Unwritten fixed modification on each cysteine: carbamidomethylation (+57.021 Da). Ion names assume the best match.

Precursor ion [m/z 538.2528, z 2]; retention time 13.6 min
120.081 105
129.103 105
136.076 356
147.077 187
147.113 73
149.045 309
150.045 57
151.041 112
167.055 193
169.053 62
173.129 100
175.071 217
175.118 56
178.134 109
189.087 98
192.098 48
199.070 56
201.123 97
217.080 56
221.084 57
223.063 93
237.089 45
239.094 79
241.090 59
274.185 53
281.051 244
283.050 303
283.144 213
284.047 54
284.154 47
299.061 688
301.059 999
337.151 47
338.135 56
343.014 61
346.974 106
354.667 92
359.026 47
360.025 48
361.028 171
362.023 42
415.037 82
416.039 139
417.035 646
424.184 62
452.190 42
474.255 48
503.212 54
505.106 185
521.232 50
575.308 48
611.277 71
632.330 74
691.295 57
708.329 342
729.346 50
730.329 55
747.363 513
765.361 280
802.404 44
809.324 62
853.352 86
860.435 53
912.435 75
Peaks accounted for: y1 147.113, y6 708.329, y7 765.361, y8 912.435, y1-18 129.103, y7-18 747.363, a2 283.144, Imm-F 120.081, Imm-Y 136.076
ID: YFGETTTEK [0.95]
Formula: C48H70N10O18
Calculated mass: 1074.4870 Da
Bond coverage: 4 of 8
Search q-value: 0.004
Observed mass: 1074.491 Da
Order not shown by the fragments: E4-E8

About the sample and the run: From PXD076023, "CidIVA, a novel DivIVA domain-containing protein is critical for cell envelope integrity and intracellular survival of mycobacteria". The sample: organism: Mycobacterium smegmatis; material: cell lysate immunoprecipitate; treatment: anti-FLAG pull-down; time: 12 h growth. Protein cleavage by trypsin. Acquisition details: instrument orbitrap, fragmentation HCD.